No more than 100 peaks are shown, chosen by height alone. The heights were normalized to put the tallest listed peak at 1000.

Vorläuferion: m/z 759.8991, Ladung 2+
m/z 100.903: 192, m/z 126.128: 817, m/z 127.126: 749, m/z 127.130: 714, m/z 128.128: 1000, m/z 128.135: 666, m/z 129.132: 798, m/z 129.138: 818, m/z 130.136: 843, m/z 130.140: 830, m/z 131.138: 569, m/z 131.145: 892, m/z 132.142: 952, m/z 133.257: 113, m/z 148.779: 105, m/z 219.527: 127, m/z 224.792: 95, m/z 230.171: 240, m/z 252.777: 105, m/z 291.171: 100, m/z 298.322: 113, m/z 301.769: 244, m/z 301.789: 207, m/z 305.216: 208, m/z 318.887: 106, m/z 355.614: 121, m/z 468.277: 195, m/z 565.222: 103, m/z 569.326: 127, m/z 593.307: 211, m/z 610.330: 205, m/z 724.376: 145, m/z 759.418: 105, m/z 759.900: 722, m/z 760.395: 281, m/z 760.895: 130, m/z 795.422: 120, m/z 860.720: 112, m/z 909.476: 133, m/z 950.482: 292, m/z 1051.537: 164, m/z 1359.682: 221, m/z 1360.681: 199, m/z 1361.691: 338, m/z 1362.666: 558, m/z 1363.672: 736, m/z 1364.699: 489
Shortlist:
1. (tmtpro)-YTPENPPSGPR - 0.90
Elemental formula: C61[13C]7H104N16[15N]2O21 | Precursor error: +2.5 ppm | Precursor neutral mass: 1517.784 Da
Assignments: {"126.128": "tag reporter", "127.126": "tag reporter", "127.130": "tag reporter", "128.128": "tag reporter", "128.135": "tag reporter", "129.132": "tag reporter", "129.138": "tag reporter", "130.136": "tag reporter", "130.140": "tag reporter", "131.138": "tag reporter", "131.145": "tag reporter", "132.142": "tag reporter", "305.216": "whole tag", "468.277": "b1", "569.326": "b2", "593.307": "y6-NH3", "610.330": "y6", "724.376": "y7", "759.900": "p^2", "760.395": "p^2 M+1", "760.895": "p^2 M+2", "795.422": "b4", "909.476": "b5", "950.482": "y9", "1051.537": "y10"}

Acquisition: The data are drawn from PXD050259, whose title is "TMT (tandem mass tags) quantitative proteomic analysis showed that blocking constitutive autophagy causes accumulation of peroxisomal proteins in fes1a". The sample was taken from Arabidopsis thaliana. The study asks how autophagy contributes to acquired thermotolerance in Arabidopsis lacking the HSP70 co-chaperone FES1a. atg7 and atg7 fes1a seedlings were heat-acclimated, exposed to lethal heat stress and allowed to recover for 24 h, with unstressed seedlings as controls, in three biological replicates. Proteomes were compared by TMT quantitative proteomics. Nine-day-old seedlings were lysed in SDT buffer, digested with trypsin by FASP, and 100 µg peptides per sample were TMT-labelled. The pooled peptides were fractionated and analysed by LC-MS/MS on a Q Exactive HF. Sample conditions: material: seedlings; medium: MS solid medium. The peptides come from proteins digested with trypsin. Spectra were recorded on Q Exactive HF using HCD fragmentation.